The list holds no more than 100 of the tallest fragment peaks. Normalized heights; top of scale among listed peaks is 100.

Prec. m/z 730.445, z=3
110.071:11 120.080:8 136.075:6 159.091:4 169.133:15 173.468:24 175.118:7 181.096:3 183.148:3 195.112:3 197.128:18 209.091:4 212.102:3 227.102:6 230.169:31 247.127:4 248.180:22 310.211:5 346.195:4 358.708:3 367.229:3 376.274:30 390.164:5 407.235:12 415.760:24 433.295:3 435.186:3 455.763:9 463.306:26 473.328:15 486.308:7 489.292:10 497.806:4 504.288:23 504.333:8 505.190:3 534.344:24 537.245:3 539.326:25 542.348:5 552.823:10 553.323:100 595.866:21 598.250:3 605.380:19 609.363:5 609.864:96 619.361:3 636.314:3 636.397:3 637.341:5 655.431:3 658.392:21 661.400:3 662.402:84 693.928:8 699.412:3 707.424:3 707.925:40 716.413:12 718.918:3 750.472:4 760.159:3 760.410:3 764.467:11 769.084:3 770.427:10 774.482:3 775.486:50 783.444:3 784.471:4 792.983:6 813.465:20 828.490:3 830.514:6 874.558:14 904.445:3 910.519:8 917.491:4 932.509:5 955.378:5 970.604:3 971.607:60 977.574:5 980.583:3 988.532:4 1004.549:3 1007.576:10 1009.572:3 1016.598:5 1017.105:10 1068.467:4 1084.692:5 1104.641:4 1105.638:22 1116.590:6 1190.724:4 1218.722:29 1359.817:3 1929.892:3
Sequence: [TMT6plex]-K[TMT6plex]AD[Carbamidomethyl]FQLPVIGAASK[TMT6plex]
Estimated probability: 0.75
Identified fragments: 120.080 immonium F | 169.133 PV-CO internal | 197.128 PV internal | 230.169 tag ion | 310.211 LPV internal | 376.274 y1 | 415.760 b3++ | 463.306 y2 | 486.308 y8++ | 489.292 b4++ | 534.344 y3 | 553.323 b5++ | 605.380 y4 | 609.864 b6++ | 658.392 b7++ | 662.402 y5 | 699.412 b8-NH3++ | 707.925 b8++ | 764.467 b9++ | 775.486 y6 | 784.471 b10-NH3++ | 792.983 b10++ | 828.490 b11++ | 830.514 b3 | 874.558 y7 | 971.607 y8 | 977.574 b4 | 1084.692 y9 | 1105.638 b5 | 1190.724 a6 | 1218.722 b6 | 1359.817 y11

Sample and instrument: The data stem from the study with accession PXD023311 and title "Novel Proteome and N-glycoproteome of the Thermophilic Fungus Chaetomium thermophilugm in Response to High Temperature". The biological source of the sample is Thermochaetoides thermophila. Sample details: strain: CGMCC 3.17990; material: mycelium; medium: CCM medium; time: 3 days growth; temperature: 30, 50 and 55 °C mixed in one TMT set; fraction: 5. For digestion, trypsin was used. Setup: Q Exactive Plus, HCD.